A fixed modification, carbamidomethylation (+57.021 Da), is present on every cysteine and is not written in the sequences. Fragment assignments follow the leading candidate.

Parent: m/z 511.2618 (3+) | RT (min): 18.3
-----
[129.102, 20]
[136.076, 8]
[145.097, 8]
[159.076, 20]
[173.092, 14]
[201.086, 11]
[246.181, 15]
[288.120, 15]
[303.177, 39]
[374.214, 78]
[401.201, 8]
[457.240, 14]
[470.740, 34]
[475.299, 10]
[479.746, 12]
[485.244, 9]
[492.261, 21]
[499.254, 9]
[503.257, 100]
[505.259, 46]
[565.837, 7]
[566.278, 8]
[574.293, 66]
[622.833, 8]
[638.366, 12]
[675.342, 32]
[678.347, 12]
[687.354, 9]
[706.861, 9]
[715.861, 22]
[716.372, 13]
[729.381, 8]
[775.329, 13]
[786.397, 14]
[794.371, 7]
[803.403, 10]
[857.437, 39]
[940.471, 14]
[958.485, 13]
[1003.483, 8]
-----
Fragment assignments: {"y3 +GAR": 303.177, "y4 +A": 374.214, "y5 +E": 503.257, "y6 +A": 574.293, "y7 +T": 675.342, "y9 +GA": 803.403, "y11 +AE": 1003.483, "y13++ +LK": 622.833, "y14++ +E": 687.354, "y15++ +G": 715.861, "b2 +TG": 159.076, "b3 +E": 288.120, "b4 +L": 401.201, "b7 +KAE": 729.381, "b8 +G": 786.397, "b9 +A": 857.437, "b10 +T": 958.485, "b10++": 479.746, "y5-H2O": 485.244, "y14-H2O++": 678.347, "y15-H2O++": 706.861, "b10-H2O": 940.471, "b10-H2O++": 470.740, "precursor-H2O+++": 505.259, "internal-AT-CO": 145.097, "internal-AT": 173.092, "internal-AE": 201.086}
Best candidate: TGELKAEGATAEAGAR (prob. 99%)
PTMs: none; Formula: C62H106N20O25; Theoretical neutral mass: 1530.7638 Da; Share of listed intensity explained: 81%; Backbone bonds with an ion: 12 of 15

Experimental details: Experimental condition: run type: standard. Fragmentation used: HCD. These are synthetic peptides, not a digest.